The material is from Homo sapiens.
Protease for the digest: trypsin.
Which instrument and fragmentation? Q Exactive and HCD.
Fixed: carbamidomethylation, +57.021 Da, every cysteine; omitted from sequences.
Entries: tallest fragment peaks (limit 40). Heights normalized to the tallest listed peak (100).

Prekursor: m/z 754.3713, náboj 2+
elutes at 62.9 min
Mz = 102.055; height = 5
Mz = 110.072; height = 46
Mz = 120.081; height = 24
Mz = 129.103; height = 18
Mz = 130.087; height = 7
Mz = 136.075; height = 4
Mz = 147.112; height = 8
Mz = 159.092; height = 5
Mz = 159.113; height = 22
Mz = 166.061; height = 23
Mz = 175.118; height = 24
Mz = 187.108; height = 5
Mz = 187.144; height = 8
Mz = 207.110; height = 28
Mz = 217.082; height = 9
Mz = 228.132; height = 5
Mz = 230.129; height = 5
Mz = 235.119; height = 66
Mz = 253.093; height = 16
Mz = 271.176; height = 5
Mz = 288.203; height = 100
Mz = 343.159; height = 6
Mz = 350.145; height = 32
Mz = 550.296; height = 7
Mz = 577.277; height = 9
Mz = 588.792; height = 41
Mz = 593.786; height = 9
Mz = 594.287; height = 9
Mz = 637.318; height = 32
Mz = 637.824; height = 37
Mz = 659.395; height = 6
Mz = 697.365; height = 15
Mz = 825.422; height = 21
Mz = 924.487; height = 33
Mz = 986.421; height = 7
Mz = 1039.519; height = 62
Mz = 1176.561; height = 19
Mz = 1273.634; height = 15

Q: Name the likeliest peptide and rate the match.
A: SFPHDVQFFDLR - almost certain

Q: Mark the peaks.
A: 175.118 y1 +R, 288.203 y2 +L, 550.296 y4 +FD, 697.365 y5 +F, 825.422 y6 +Q, 924.487 y7 +V, 1039.519 y8 +D, 588.792 y9++ +H, 1273.634 y10 +P, 637.318 y10++, 271.176 y2-NH3, 207.110 a2, 228.132 VQ internal, 235.119 PH internal, 253.093 HD internal, 343.159 DVQ internal, 350.145 PHD internal, 110.072 H immonium, 120.081 F immonium, 637.824 y10++ isotope